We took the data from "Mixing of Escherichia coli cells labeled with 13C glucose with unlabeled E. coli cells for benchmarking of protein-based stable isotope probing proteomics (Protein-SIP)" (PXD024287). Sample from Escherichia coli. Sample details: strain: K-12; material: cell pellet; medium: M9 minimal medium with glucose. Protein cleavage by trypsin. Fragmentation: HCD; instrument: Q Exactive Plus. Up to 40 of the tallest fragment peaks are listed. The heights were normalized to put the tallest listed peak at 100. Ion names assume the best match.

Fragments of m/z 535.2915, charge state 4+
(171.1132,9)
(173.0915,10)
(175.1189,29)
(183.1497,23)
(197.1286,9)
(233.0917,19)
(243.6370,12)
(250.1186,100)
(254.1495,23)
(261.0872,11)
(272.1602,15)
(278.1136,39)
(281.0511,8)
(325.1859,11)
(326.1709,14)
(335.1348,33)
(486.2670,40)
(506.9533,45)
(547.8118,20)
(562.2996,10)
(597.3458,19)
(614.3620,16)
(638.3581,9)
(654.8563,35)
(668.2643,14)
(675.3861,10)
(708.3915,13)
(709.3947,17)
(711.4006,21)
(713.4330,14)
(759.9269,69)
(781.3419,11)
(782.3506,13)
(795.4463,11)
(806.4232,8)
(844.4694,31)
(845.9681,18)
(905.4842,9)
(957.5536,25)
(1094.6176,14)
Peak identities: 171.1132 GI internal, 173.0915 TA internal, 175.1189 y1, 197.1286 PV internal, 243.6370 y4++, 250.1186 a2, 254.1495 GIT-H2O internal, 261.0872 b2-NH3, 272.1602 GIT internal, 278.1136 b2, 326.1709 PID internal, 335.1348 b3, 486.2670 y4, 506.9533 y13+++, 547.8118 y9++, 562.2996 PIDVH internal, 597.3458 y10++, 614.3620 y5, 654.8563 y11++, 675.3861 PIDVHL internal, 711.4006 y12++, 713.4330 y6, 759.9269 y13++, 795.4463 y14++, 844.4694 y7, 845.9681 y15++, 957.5536 y8, 1094.6176 y9
First choice: NYGITAPIDVHLMVKPVDR
Probability: 0.99
Modifications: none
Explained intensity: 82%
Backbone bonds with an ion: 15 of 18
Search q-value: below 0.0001
Species: Escherichia coli